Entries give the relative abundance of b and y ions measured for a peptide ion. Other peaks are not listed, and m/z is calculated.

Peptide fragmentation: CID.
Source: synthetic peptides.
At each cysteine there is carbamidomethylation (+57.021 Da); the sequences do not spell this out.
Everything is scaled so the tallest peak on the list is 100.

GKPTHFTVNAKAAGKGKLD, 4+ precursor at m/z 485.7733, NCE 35
MZ:142.09, ab:1, assignment:b3++
MZ:186.12, ab:4, assignment:b2
MZ:187.45, ab:1, assignment:y5+++
MZ:188.12, ab:1, assignment:y3++
MZ:223.46, ab:1, assignment:b6+++
MZ:230.14, ab:1, assignment:y7+++
MZ:247.13, ab:1, assignment:y2
MZ:253.82, ab:1, assignment:y8+++
MZ:257.14, ab:1, assignment:b7+++
MZ:261.15, ab:1, assignment:b5++
MZ:280.67, ab:1, assignment:y5++
MZ:283.18, ab:1, assignment:b3
MZ:290.16, ab:1, assignment:b8+++
MZ:296.52, ab:1, assignment:y9+++
MZ:309.18, ab:1, assignment:y6++
MZ:320.19, ab:1, assignment:y10+++
MZ:328.18, ab:1, assignment:b9+++
MZ:334.68, ab:1, assignment:b6++
MZ:344.70, ab:1, assignment:y7++
MZ:375.22, ab:1, assignment:y3
MZ:380.22, ab:2, assignment:y8++
MZ:384.22, ab:1, assignment:b4
MZ:385.20, ab:1, assignment:b7++
MZ:391.23, ab:1, assignment:y12+++
MZ:394.55, ab:1, assignment:b11+++
MZ:418.23, ab:1, assignment:b12+++
MZ:432.25, ab:1, assignment:y4
MZ:434.74, ab:1, assignment:b8++
MZ:444.27, ab:1, assignment:y9++
MZ:473.94, ab:4, assignment:y14+++
MZ:479.79, ab:2, assignment:y10++
MZ:491.76, ab:1, assignment:b9++
MZ:503.62, ab:1, assignment:b15+++
MZ:519.62, ab:7, assignment:y15+++
MZ:521.28, ab:2, assignment:b5
MZ:522.62, ab:1, assignment:b16+++
MZ:527.28, ab:2, assignment:b10++
MZ:536.81, ab:3, assignment:y11++
MZ:553.31, ab:2, assignment:y16+++
MZ:560.34, ab:1, assignment:y5
MZ:565.32, ab:4, assignment:b17+++
MZ:585.66, ab:100, assignment:y17+++
MZ:591.32, ab:1, assignment:b11++
MZ:603.02, ab:5, assignment:b18+++
MZ:617.36, ab:1, assignment:y6
MZ:626.84, ab:1, assignment:b12++
MZ:636.87, ab:5, assignment:y13++
MZ:662.36, ab:1, assignment:b13++
MZ:668.35, ab:1, assignment:b6
MZ:688.40, ab:1, assignment:y7
MZ:690.87, ab:1, assignment:b14++
MZ:710.40, ab:5, assignment:y14++
MZ:754.92, ab:1, assignment:b15++
MZ:759.44, ab:1, assignment:y8
MZ:769.40, ab:1, assignment:b7
MZ:778.93, ab:2, assignment:y15++
MZ:783.43, ab:1, assignment:b16++
MZ:829.45, ab:1, assignment:y16++
MZ:868.47, ab:1, assignment:b8
MZ:887.53, ab:1, assignment:y9
MZ:958.57, ab:1, assignment:y10
MZ:982.51, ab:1, assignment:b9
MZ:1053.55, ab:1, assignment:b10
MZ:1072.61, ab:1, assignment:y11
MZ:1272.73, ab:1, assignment:y13

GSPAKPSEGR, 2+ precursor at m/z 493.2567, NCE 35
MZ:145.06, ab:1, assignment:b2
MZ:175.12, ab:6, assignment:y1
MZ:221.13, ab:1, assignment:b5++
MZ:232.14, ab:14, assignment:y2
MZ:242.11, ab:42, assignment:b3
MZ:273.14, ab:1, assignment:y5++
MZ:313.15, ab:2, assignment:b4
MZ:313.17, ab:2, assignment:b7++
MZ:337.19, ab:2, assignment:y6++
MZ:361.18, ab:22, assignment:y3
MZ:372.70, ab:13, assignment:y7++
MZ:406.20, ab:4, assignment:b9++
MZ:421.23, ab:4, assignment:y8++
MZ:441.25, ab:4, assignment:b5
MZ:448.22, ab:3, assignment:y4
MZ:464.75, ab:9, assignment:y9++
MZ:538.30, ab:1, assignment:b6
MZ:545.27, ab:3, assignment:y5
MZ:625.33, ab:18, assignment:b7
MZ:673.36, ab:2, assignment:y6
MZ:744.40, ab:100, assignment:y7
MZ:754.37, ab:7, assignment:b8
MZ:811.39, ab:3, assignment:b9
MZ:841.45, ab:4, assignment:y8

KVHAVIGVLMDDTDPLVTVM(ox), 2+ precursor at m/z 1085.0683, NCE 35
MZ:365.23, ab:1, assignment:b3
MZ:366.17, ab:8, assignment:y3
MZ:436.27, ab:2, assignment:b4
MZ:465.24, ab:5, assignment:y4
MZ:535.34, ab:6, assignment:b5
MZ:578.32, ab:3, assignment:y5
MZ:582.33, ab:1, assignment:b11++
MZ:648.42, ab:12, assignment:b6
MZ:675.37, ab:34, assignment:y6
MZ:690.37, ab:1, assignment:b13++
MZ:705.44, ab:4, assignment:b7
MZ:747.88, ab:4, assignment:b14++
MZ:790.40, ab:3, assignment:y7
MZ:796.41, ab:3, assignment:b15++
MZ:804.51, ab:31, assignment:b8
MZ:852.95, ab:19, assignment:b16++
MZ:891.45, ab:4, assignment:y8
MZ:902.49, ab:83, assignment:b17++
MZ:917.59, ab:19, assignment:b9
MZ:953.01, ab:49, assignment:b18++
MZ:971.49, ab:3, assignment:y18++
MZ:1002.55, ab:100, assignment:b19++
MZ:1006.48, ab:4, assignment:y9
MZ:1048.63, ab:12, assignment:b10
MZ:1121.50, ab:2, assignment:y10
MZ:1163.66, ab:14, assignment:b11
MZ:1252.54, ab:6, assignment:y11
MZ:1278.69, ab:12, assignment:b12
MZ:1365.63, ab:9, assignment:y12
MZ:1379.74, ab:5, assignment:b13
MZ:1464.70, ab:1, assignment:y13
MZ:1494.76, ab:61, assignment:b14
MZ:1521.72, ab:5, assignment:y14
MZ:1591.81, ab:1, assignment:b15
MZ:1634.80, ab:3, assignment:y15
MZ:1704.90, ab:9, assignment:b16
MZ:1733.87, ab:1, assignment:y16
MZ:1803.97, ab:29, assignment:b17
MZ:1804.91, ab:32, assignment:y17
MZ:1905.02, ab:2, assignment:b18
MZ:1941.97, ab:1, assignment:y18

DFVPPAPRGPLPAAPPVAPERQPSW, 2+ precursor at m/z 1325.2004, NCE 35
MZ:389.18, ab:1, assignment:y3
MZ:459.22, ab:1, assignment:b4
MZ:517.24, ab:1, assignment:y4
MZ:556.28, ab:1, assignment:b5
MZ:627.31, ab:1, assignment:b6
MZ:658.36, ab:1, assignment:b13++
MZ:667.85, ab:1, assignment:y12++
MZ:673.34, ab:5, assignment:y5
MZ:703.36, ab:1, assignment:y13++
MZ:724.37, ab:1, assignment:b7
MZ:742.41, ab:1, assignment:b15++
MZ:802.38, ab:1, assignment:y6
MZ:840.47, ab:1, assignment:b17++
MZ:856.96, ab:1, assignment:y16++
MZ:880.47, ab:1, assignment:b8
MZ:885.47, ab:1, assignment:y17++
MZ:899.44, ab:2, assignment:y7
MZ:924.51, ab:1, assignment:b19++
MZ:937.49, ab:1, assignment:b9
MZ:963.52, ab:1, assignment:y18++
MZ:970.47, ab:2, assignment:y8
MZ:989.03, ab:1, assignment:b20++
MZ:1012.05, ab:4, assignment:y19++
MZ:1034.54, ab:1, assignment:b10
MZ:1047.57, ab:1, assignment:y20++
MZ:1069.54, ab:1, assignment:y9
MZ:1096.09, ab:1, assignment:y21++
MZ:1131.11, ab:4, assignment:b22++
MZ:1144.62, ab:15, assignment:y22++
MZ:1147.63, ab:1, assignment:b11
MZ:1166.60, ab:1, assignment:y10
MZ:1179.64, ab:1, assignment:b23++
MZ:1194.15, ab:1, assignment:y23++
MZ:1223.16, ab:1, assignment:b24++
MZ:1244.68, ab:1, assignment:b12
MZ:1263.65, ab:7, assignment:y11
MZ:1267.69, ab:100, assignment:y24++
MZ:1315.72, ab:1, assignment:b13
MZ:1334.69, ab:1, assignment:y12
MZ:1386.75, ab:5, assignment:b14
MZ:1405.72, ab:1, assignment:y13
MZ:1483.81, ab:1, assignment:b15
MZ:1502.78, ab:3, assignment:y14
MZ:1580.86, ab:1, assignment:b16
MZ:1615.86, ab:1, assignment:y15
MZ:1679.93, ab:1, assignment:b17
MZ:1712.91, ab:2, assignment:y16
MZ:1750.96, ab:2, assignment:b18
MZ:1769.93, ab:3, assignment:y17
MZ:1848.02, ab:1, assignment:b19
MZ:1926.03, ab:1, assignment:y18
MZ:1977.06, ab:3, assignment:b20

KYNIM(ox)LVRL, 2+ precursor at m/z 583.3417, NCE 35
MZ:260.15, ab:1, assignment:b4++
MZ:288.20, ab:26, assignment:y2
MZ:292.17, ab:12, assignment:b2
MZ:324.20, ab:1, assignment:y5++
MZ:333.67, ab:1, assignment:b5++
MZ:380.74, ab:3, assignment:y6++
MZ:387.27, ab:16, assignment:y3
MZ:390.21, ab:3, assignment:b6++
MZ:406.21, ab:4, assignment:b3
MZ:437.76, ab:1, assignment:y7++
MZ:439.74, ab:1, assignment:b7++
MZ:500.36, ab:25, assignment:y4
MZ:517.79, ab:66, assignment:b8++
MZ:519.29, ab:22, assignment:b4
MZ:519.29, ab:22, assignment:y8++
MZ:647.39, ab:50, assignment:y5
MZ:666.33, ab:4, assignment:b5
MZ:760.47, ab:34, assignment:y6
MZ:779.41, ab:6, assignment:b6
MZ:874.52, ab:86, assignment:y7
MZ:878.48, ab:16, assignment:b7
MZ:1034.58, ab:1, assignment:b8
MZ:1037.58, ab:100, assignment:y8

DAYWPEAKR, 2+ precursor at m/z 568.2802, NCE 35
MZ:175.12, ab:2, assignment:y1
MZ:187.07, ab:2, assignment:b2
MZ:252.15, ab:1, assignment:y4++
MZ:300.68, ab:2, assignment:y5++
MZ:303.21, ab:1, assignment:y2
MZ:350.13, ab:28, assignment:b3
MZ:374.25, ab:4, assignment:y3
MZ:393.72, ab:13, assignment:y6++
MZ:475.25, ab:20, assignment:y7++
MZ:503.29, ab:4, assignment:y4
MZ:510.77, ab:22, assignment:y8++
MZ:536.21, ab:10, assignment:b4
MZ:600.35, ab:100, assignment:y5
MZ:633.27, ab:1, assignment:b5
MZ:762.31, ab:1, assignment:b6
MZ:786.43, ab:25, assignment:y6
MZ:833.35, ab:1, assignment:b7
MZ:949.49, ab:3, assignment:y7
MZ:961.44, ab:1, assignment:b8